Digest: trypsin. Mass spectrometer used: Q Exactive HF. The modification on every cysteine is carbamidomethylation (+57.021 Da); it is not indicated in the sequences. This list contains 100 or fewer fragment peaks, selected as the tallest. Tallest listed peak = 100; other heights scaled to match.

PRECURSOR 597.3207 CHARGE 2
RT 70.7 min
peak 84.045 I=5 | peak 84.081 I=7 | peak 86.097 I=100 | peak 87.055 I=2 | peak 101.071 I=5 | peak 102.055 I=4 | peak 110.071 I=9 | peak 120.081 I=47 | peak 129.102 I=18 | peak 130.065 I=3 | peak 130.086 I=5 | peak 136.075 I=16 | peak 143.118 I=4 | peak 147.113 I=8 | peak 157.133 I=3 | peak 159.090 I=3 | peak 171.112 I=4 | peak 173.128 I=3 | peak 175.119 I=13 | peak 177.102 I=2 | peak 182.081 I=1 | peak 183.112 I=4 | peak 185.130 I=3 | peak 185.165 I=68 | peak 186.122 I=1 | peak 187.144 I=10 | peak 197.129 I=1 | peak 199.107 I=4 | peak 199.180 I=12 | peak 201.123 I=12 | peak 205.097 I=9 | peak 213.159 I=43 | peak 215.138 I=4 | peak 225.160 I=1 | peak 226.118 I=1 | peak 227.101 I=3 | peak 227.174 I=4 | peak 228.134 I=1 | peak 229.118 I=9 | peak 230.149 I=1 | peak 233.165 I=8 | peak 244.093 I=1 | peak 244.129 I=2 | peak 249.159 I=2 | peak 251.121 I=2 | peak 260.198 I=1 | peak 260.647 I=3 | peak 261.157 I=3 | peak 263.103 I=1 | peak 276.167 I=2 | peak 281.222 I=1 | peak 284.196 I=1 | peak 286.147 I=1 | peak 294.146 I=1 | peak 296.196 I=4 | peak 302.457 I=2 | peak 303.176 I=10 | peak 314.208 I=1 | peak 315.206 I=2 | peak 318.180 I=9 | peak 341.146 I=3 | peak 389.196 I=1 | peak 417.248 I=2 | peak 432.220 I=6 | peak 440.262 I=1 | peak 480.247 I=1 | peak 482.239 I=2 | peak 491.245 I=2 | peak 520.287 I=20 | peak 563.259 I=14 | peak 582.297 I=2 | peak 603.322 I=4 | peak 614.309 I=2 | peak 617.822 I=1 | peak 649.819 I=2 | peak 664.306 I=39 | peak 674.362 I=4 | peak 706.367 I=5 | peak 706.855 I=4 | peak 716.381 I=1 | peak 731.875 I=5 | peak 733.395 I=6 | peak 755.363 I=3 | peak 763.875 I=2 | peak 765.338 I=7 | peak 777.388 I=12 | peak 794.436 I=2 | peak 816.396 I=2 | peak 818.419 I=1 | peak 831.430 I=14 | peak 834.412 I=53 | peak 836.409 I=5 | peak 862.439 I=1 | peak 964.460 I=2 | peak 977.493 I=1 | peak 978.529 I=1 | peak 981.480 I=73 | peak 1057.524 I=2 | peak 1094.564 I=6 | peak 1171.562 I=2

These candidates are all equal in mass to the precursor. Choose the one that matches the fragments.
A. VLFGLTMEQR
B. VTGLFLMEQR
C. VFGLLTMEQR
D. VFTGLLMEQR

Candidate A. Matched b and y ions by option: 13 for A, 6 for B, 9 for C and 5 for D.

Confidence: confident
Annotated peaks:
86.10  imm. L/I
981.48  y8
185.17  a2
834.41  y7
120.08  imm. F
213.16  b2
664.31  y5
563.26  y4
175.12  y1
777.39  y6
303.18  y2
187.14  internal LT-CO
205.10  internal FG
318.18  internal LFG
233.17  internal LF-CO
432.22  y3
1094.56  y9
84.05  imm. E-H2O
101.07  imm. Q
102.06  imm. E
143.12  internal GL-CO
171.11  internal GL
215.14  internal LT
261.16  internal LF
482.24  y8-H2O^2
964.46  y8-NH3
417.25  b4
491.25  y8^2
816.40  y7-H2O
177.10  internal FG-CO
197.13  internal LT-H2O
389.20  y6^2
286.15  y2-NH3